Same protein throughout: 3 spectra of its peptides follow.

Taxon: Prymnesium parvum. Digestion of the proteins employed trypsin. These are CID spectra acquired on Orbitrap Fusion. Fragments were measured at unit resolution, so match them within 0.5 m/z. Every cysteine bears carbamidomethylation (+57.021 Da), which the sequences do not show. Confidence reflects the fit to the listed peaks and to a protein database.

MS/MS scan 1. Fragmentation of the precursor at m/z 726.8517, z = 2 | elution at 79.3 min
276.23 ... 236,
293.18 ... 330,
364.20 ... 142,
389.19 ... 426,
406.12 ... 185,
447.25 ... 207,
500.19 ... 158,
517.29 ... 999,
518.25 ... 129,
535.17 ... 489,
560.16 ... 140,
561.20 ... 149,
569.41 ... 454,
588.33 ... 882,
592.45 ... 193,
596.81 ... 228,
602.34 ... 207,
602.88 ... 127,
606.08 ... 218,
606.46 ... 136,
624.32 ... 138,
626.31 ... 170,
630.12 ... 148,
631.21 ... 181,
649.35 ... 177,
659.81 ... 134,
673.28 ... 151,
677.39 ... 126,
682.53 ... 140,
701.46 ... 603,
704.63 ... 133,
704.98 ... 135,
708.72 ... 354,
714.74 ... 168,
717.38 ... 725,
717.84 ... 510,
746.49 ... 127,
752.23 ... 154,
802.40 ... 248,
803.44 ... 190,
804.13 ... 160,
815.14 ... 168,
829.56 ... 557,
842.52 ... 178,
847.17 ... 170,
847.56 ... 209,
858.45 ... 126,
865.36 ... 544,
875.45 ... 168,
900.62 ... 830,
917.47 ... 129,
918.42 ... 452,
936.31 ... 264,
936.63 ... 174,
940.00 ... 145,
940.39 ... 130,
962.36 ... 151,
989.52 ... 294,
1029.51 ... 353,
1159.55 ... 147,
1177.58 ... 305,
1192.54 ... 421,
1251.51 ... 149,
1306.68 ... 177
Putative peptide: EMYEAQLAQIEK
Confidence: 0.99
Fragment assignments:
- 276.23: y2
- 389.19: y3
- 406.12: b3-18
- 517.29: y4
- 518.25: y4 13C
- 535.17: b4-18
- 588.33: y5
- 596.81: y10^2
- 624.32: b5
- 701.46: y6
- 717.38: precursor-18^2
- 752.23: b6
- 829.56: y7
- 865.36: b7
- 900.62: y8
- 918.42: b8-18
- 936.31: b8
- 1029.51: y9
- 1159.55: b10-18
- 1177.58: b10
- 1192.54: y10
- 1306.68: b11

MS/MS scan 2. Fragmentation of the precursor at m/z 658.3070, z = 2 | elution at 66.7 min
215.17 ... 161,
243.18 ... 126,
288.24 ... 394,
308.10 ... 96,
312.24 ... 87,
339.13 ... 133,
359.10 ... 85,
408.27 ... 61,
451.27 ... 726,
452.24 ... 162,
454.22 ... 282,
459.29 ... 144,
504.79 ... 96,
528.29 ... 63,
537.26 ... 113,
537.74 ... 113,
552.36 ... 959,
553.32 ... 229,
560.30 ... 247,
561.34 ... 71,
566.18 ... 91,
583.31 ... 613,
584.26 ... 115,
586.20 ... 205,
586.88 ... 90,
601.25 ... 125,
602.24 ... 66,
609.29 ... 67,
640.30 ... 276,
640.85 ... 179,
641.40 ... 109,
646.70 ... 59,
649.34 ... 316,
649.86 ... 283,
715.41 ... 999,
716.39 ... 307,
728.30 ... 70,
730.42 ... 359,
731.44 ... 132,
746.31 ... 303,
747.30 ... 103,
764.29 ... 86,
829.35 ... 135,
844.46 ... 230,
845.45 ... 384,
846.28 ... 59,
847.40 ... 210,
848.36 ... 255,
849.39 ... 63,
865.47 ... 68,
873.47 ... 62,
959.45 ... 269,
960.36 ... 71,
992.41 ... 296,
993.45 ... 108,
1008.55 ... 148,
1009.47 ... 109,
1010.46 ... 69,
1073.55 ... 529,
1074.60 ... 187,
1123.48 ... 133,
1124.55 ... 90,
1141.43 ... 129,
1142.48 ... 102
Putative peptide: EINDEYTYIR
Confidence: 0.99
Fragment assignments:
- 215.17: a2
- 243.18: b2
- 288.24: y2
- 339.13: b3-18
- 451.27: y3
- 452.24: y3 13C
- 454.22: b4-18
- 528.29: y8-18^2
- 537.26: y8^2
- 552.36: y4
- 553.32: y4 13C
- 583.31: b5-18
- 601.25: b5
- 649.34: precursor-18^2
- 715.41: y5
- 716.39: y5 13C
- 746.31: b6-18
- 764.29: b6
- 844.46: y6
- 847.40: b7-18
- 848.36: b7-17
- 849.39: b7-17 13C
- 865.47: b7
- 959.45: y7
- 960.36: y7 13C
- 1073.55: y8
- 1074.60: y8 13C
- 1123.48: b9-18
- 1141.43: b9
- 1142.48: b9 13C

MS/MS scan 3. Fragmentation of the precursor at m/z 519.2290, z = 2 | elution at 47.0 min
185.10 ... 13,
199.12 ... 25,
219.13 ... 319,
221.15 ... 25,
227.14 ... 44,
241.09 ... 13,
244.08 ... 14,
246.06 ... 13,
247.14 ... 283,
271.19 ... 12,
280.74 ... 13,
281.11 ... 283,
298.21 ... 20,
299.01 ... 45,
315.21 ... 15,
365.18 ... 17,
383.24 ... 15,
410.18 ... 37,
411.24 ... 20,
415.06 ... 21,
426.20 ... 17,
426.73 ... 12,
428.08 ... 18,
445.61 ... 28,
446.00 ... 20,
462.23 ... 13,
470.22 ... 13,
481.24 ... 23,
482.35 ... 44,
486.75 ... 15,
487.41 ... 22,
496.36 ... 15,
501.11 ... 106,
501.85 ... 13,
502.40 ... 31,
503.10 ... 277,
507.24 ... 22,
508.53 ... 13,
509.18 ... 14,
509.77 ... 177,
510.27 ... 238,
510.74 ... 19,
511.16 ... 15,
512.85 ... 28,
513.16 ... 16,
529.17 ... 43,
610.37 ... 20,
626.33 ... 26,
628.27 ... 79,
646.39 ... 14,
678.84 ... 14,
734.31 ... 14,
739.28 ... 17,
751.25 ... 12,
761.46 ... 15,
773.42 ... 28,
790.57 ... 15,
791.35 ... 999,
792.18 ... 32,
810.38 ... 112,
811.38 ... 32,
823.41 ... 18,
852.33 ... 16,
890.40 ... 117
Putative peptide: FVYVHDEE
Confidence: 0.99
Fragment assignments:
- 219.13: a2
- 247.14: b2
- 410.18: b3
- 481.24: a4
- 510.27: precursor-18^2
- 529.17: y4
- 610.37: y5-18
- 773.42: y6-18
- 791.35: y6
- 792.18: y6 13C
- 890.40: y7 or b7

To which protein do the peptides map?
Enkurin domain-containing protein (AB1Y20_005876, A0AB34J0T0).

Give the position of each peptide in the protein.
EINDEYTYIR (212-221), EMYEAQLAQIEK (284-295), FVYVHDEE (304-311).

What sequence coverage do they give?
covered=30; length=311 residues; coverage=10%